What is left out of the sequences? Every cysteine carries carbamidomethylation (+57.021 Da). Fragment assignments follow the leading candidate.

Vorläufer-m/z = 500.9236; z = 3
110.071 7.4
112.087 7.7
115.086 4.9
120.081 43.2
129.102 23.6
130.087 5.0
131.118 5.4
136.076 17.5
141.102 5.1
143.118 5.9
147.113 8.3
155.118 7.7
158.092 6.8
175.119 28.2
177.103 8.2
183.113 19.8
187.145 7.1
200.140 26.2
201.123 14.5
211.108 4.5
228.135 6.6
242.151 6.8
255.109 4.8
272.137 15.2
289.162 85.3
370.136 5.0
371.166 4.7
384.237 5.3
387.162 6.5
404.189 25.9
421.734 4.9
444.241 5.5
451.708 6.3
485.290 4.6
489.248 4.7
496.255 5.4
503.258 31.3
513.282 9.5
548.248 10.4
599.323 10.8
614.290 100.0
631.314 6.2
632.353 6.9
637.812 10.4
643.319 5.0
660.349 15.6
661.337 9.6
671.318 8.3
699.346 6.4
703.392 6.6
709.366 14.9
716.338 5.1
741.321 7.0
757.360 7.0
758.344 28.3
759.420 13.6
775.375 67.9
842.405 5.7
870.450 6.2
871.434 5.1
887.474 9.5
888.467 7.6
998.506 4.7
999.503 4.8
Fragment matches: -
Proposed sequence: none found

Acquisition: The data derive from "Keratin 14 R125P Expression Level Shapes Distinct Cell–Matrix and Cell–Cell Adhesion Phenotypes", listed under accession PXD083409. Organism(s): Homo sapiens. Sample conditions: material: integrin adhesion complexes from keratinocytes; time: 72 h culture; extract: DTBP-crosslinked integrin adhesion complex isolation, in-gel trypsin digestion. Enzyme: trypsin. Mass spectrometer used: Q Exactive HF.